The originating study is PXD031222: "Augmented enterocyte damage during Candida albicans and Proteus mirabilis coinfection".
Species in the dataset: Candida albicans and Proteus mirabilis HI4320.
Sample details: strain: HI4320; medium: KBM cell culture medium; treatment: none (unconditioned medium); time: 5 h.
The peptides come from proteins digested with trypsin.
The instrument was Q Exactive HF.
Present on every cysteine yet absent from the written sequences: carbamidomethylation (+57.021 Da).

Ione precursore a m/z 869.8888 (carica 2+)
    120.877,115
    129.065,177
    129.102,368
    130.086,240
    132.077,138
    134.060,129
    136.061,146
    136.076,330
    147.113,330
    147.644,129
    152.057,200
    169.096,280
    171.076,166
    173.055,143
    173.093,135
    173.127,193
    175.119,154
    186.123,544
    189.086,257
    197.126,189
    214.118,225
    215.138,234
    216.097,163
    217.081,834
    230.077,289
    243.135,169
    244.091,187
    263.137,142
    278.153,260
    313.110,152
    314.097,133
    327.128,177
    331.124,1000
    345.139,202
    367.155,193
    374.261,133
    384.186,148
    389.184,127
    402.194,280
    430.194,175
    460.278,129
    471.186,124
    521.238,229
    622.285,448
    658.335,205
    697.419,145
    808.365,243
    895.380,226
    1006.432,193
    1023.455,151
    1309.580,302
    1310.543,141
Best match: TDNVSAQQSWTNEMK
How sure: confident
Theoretical neutral mass: 1737.7628 Da; Precursor error: +0.1 ppm; Share of listed intensity explained: 60%; Bonds covered: 9 of 14; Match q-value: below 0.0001; From protein: phosphoenolpyruvate--glycerone phosphotransferase (dhaM, B4EW92); Residues: 345-359; Order not fixed by the main ion series: T1-D2, S5-Q7, Q8-S9, N12-E13
Marked peaks:
y1-H2O: 129.102
y1-NH3: 130.086
y1: 147.113
int NV-CO: 186.123
a2: 189.086
int NV: 214.118
int QS: 216.097
b2: 217.081
int DN: 230.077
int NE: 244.091
y2: 278.153
b3-H2O: 313.110
b3-NH3: 314.097
int TNE-H2O: 327.128
b3: 331.124
int TNE: 345.139
y3-H2O: 389.184
b4: 430.194
y4: 521.238
y5: 622.285
y6: 808.365
y8-NH3: 1006.432
y8: 1023.455
y11: 1309.580